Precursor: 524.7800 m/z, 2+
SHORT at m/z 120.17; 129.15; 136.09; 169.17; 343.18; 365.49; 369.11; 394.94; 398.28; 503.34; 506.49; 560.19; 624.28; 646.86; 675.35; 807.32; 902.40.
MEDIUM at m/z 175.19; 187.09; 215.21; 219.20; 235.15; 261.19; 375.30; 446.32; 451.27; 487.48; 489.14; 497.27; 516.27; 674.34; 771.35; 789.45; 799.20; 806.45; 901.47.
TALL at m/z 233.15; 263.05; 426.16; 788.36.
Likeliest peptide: FINNNAVTR (firm)
Molecular formula: C45H73N15O14; Share of listed intensity explained: 48%; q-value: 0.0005; Protein's organism: Danio rerio; Order not fixed by the main ion series: A6-T8
Fragment assignments: 175.19 -> y1; 233.15 -> a2; 261.19 -> b2; 375.30 -> y3 or b3; 394.94 -> y7++; 446.32 -> y4; 451.27 -> y8++; 489.14 -> b4; 560.19 -> y5; 674.34 -> y6 or b6; 771.35 -> y7-NH3; 788.36 -> y7; 789.45 -> y7 13C; 901.47 -> y8; 902.40 -> y8 13C

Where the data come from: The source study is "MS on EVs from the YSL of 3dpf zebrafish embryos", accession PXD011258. The sample was taken from Danio rerio. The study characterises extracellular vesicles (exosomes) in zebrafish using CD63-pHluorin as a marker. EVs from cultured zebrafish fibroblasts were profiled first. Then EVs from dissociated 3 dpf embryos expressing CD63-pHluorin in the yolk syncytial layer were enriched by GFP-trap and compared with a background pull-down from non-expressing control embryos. Experimental condition: material: extracellular vesicles. The peptides result from digestion with trypsin. The instrument in this experiment was LTQ Orbitrap; ions were fragmented by HCD. Fragment m/z values are accurate only to about 0.5.